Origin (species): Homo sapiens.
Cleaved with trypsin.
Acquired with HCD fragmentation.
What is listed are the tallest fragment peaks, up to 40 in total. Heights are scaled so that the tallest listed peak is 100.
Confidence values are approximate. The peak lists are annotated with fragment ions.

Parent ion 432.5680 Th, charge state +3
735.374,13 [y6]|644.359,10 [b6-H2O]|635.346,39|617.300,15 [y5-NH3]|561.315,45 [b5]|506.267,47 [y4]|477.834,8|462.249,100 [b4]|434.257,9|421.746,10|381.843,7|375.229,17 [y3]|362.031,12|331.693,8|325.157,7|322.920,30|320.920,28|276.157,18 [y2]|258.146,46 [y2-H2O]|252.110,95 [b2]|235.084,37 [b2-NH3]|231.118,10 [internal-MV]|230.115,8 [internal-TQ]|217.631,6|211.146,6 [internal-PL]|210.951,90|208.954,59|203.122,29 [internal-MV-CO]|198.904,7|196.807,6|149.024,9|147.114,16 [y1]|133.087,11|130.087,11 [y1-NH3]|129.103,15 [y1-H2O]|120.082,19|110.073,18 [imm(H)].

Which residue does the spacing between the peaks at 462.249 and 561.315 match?
Gap of 99.066 observed, consistent with residue mass 99.068 for valine (V).

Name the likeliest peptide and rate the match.
NHPLVTQMVEK
Match probability: 0.99